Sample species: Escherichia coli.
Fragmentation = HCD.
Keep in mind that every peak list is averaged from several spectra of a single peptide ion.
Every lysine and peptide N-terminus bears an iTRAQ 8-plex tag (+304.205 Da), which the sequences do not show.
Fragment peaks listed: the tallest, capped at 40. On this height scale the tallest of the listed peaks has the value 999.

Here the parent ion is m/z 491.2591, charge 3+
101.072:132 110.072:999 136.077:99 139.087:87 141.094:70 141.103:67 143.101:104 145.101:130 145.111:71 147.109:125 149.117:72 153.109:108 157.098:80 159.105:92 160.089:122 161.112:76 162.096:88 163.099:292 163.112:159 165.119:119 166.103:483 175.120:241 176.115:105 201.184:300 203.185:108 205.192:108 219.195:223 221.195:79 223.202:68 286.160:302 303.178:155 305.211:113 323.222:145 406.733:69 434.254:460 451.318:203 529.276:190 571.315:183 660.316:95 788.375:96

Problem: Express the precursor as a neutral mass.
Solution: The neutral mass is 1470.755 Da, from (m/z − 1.00728) × 3.

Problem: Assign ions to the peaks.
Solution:
175.120,y1 +R
303.178,y2 +Q
529.276,y4 +PE
660.316,y5 +M
788.375,y6 +Q
434.254,b1 +E
571.315,b2 +H
286.160,b2^2+
406.733,b4^2+ +LQ
101.072,Imm-Q
110.072,Imm-H
305.211,cleaved tag

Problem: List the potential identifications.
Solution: EHLQMPEQR, high

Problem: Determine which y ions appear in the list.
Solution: y1, y2, y4, y5 and y6.

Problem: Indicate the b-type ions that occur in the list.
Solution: b1, b2 and b4.